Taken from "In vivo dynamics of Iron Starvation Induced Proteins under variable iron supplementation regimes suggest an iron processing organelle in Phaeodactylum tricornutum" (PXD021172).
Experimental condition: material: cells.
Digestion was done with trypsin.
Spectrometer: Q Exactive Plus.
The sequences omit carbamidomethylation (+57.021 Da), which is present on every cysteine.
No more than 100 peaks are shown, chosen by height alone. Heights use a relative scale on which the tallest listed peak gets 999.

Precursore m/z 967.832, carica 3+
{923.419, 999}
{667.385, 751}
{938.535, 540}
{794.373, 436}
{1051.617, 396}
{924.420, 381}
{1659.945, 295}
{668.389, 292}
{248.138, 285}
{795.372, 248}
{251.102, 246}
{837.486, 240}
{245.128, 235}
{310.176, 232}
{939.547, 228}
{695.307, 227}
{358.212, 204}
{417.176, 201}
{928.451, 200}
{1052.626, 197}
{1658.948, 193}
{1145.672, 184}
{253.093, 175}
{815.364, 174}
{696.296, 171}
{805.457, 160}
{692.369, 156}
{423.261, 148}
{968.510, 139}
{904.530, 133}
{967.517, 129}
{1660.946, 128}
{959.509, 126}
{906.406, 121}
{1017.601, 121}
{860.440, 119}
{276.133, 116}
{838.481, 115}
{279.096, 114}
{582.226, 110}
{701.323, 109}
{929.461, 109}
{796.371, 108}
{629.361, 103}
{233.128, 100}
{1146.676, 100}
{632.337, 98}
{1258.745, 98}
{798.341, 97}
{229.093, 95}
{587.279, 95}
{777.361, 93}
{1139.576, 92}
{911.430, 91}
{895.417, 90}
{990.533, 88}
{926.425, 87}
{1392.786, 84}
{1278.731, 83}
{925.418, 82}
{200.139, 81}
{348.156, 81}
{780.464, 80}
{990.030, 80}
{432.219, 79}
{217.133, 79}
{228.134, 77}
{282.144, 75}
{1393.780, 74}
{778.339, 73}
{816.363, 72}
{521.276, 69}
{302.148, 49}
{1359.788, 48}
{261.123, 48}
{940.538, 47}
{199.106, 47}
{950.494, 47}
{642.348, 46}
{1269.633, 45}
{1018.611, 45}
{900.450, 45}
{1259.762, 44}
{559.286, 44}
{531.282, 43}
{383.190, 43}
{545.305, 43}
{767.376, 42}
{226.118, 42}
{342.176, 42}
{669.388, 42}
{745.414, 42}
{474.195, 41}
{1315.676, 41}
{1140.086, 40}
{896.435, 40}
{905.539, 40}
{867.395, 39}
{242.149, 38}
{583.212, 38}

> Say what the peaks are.
y2 = 310.176, y3 = 423.261, y5 = 667.385, y6 = 780.464, y7 = 837.486, y8 = 938.535, y9 = 1051.617, y11 = 1278.731, y12 = 1392.786, y18^2 = 990.030, b2 = 253.093, b5 = 582.226, b6 = 695.307, b6^2 = 348.156, b7 = 794.373, b8 = 923.419, b7-NH3 = 777.361, b8-NH3 = 906.406, internal NL-CO = 200.139, internal PF-CO = 217.133, internal NL = 228.134, internal NN = 229.093, internal PF = 245.128, internal PGF = 302.148, internal LNN = 342.176, internal LPF = 358.212, internal VQ(deam)PG = 383.190, internal PGFD = 417.176, internal PGFDG = 474.195, internal PFLY = 521.276, internal PGFDGL = 587.279, y5 13C = 668.389, y5 13C2 = 669.388, b7 13C = 795.372, b7 13C2 = 796.371, b8 13C = 924.420, b8 13C2 = 925.418, b8 13C3 = 926.425, y18^2 13C = 990.533, y9 13C = 1052.626, y12 13C = 1393.780

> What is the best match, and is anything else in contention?
  HDSQNLVQ(deam)PGFDGLNNLITGLPFLYK, 0.95

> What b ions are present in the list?
b2, b5, b6, b7 and b8.

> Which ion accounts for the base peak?
Ion b8 is the peak at m/z 923.419: the first 8 residues (HDSQNLVQ), charge 1+.

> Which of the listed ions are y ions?
y2, y3, y5, y6, y7, y8, y9, y11, y12 and y18.

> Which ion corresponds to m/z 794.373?
Assignment for m/z 794.373: b7, i.e. the first 7 residues (HDSQNLV), charge 1+.